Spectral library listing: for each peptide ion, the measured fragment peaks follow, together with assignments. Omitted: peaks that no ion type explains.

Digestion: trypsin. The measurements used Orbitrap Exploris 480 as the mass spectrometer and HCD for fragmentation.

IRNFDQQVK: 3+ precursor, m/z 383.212
101.0707 ... 169 [imm Q]
120.0806 ... 968 [imm F]
129.1020 ... 999 [y1-H2O]
130.0860 ... 317 [y1-NH3]
147.1125 ... 522 [y1]
246.1820 ... 148 [y2]
253.1662 ... 163 [b2-NH3]
270.1924 ... 114 [b2]
357.2115 ... 156 [y3-NH3]
442.7137 ... 117 [b7-H2O++]
485.2706 ... 391 [y4-NH3]
502.2970 ... 147 [y4]
503.3080 ... 122 [a4]
509.2600 ... 146 [y8-NH3++]
517.7780 ... 190 [y8++]
531.3004 ... 175 [b4]
617.3273 ... 213 [y5]
646.3300 ... 201 [b5]
Chance of being right: 99%